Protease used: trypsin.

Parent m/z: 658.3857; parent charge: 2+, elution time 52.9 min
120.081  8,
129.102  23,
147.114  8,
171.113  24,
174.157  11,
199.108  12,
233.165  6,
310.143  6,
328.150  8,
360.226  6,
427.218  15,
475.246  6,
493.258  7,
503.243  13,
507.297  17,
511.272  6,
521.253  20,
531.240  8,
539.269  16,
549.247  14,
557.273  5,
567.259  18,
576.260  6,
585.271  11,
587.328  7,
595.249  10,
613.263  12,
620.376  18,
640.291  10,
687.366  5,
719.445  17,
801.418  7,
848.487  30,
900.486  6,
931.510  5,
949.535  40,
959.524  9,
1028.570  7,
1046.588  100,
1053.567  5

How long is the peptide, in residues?
Its length is 12 residues.

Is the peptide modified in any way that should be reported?
No reportable modification.

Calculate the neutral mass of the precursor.
In daltons, 1314.757, from (m/z − 1.00728) × 2.

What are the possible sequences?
{"LGVPTEVIFNVK": 0.99}

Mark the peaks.
120.081: F immonium
129.102: y1-H2O
147.114: y1
171.113: b2
199.108: internal PT
328.150: internal PTE
360.226: y3
427.218: internal VPTE
507.297: y4
620.376: y5
687.366: internal PTEVIF
719.445: y6
848.487: y7
949.535: y8
1028.570: y9-H2O
1046.588: y9
1053.567: b10-NH3

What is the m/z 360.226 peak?
m/z: 360.226 | Ion: y3 | Description: the last 3 residues (NVK), charge 1+

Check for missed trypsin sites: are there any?
No missed cleavages.

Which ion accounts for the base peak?
The peak at m/z 1046.588 is y9: the last 9 residues (PTEVIFNVK), charge 1+.